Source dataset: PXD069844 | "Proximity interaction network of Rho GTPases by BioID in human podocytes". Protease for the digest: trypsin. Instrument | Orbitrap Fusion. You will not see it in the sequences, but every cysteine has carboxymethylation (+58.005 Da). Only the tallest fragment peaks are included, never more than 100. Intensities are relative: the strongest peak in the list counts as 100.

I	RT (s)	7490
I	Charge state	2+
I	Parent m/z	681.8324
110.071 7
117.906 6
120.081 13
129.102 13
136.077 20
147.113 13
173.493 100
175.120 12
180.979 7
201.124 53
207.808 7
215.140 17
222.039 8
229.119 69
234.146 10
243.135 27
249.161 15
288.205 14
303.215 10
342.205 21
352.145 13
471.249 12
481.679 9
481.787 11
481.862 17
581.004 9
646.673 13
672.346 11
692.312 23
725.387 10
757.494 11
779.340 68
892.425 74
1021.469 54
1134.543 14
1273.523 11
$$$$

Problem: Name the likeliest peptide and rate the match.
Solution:
1. DLLELSCNELR (prob. 99%)

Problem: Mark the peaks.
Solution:
y1: 175.120
y2: 288.205
y5: 692.312
y6: 779.340
y7: 892.425
y8: 1021.469
y9: 1134.543
b2: 229.119
b3: 342.205
b4: 471.249
a2: 201.124
int. LE-28: 215.140
int. LE: 243.135

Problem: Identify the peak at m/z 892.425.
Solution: mz=892.425; ion=y7; description=the last 7 residues (LSCNELR), charge 1+

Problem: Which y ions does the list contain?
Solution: y1, y2, y5, y6, y7, y8 and y9.

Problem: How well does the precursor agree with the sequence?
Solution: m/z (calc) = 681.8321; error = +0.4 ppm.